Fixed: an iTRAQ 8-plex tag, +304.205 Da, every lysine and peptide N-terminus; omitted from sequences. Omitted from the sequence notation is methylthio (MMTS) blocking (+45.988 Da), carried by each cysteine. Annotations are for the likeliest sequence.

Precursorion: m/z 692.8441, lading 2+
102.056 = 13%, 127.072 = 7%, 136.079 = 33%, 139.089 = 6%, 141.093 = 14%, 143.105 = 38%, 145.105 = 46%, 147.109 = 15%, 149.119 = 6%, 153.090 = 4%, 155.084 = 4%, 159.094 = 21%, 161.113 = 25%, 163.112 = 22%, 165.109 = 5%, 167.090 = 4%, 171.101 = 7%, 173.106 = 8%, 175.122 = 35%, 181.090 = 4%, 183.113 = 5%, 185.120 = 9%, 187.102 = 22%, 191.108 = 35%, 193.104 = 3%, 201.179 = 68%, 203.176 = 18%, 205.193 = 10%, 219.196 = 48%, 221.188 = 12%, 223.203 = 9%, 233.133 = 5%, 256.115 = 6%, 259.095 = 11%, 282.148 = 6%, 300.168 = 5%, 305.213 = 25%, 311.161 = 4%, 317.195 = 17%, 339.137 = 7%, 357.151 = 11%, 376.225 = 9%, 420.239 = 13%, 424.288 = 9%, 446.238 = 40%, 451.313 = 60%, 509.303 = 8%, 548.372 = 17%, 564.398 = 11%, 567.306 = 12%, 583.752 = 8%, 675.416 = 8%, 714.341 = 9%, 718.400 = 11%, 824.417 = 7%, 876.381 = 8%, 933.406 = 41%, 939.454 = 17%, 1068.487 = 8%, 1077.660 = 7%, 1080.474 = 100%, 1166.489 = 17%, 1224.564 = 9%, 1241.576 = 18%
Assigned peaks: immonium E = 102.056; immonium W = 159.094; y1 = 175.122; y3-NH3 = 300.168; intact tag = 305.213; y3 = 317.195; a1 = 424.288; y4 = 446.238; b2 = 509.303; b4 = 824.417; y7 = 876.381; y8 = 933.406; b5 = 939.454; b6 = 1068.487
Candidates, best first:
- FGWEDEAAR (prob. 0.99)
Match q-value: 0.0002
Order not shown by the fragments: W3-E4

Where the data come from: Species listed for the study: Lupinus albus and Lupinus mutabilis. The sample: material: embryonic axes; time: 96 h in vitro culture; medium: Heller medium. Protein cleavage by trypsin. Instrument = Q Exactive.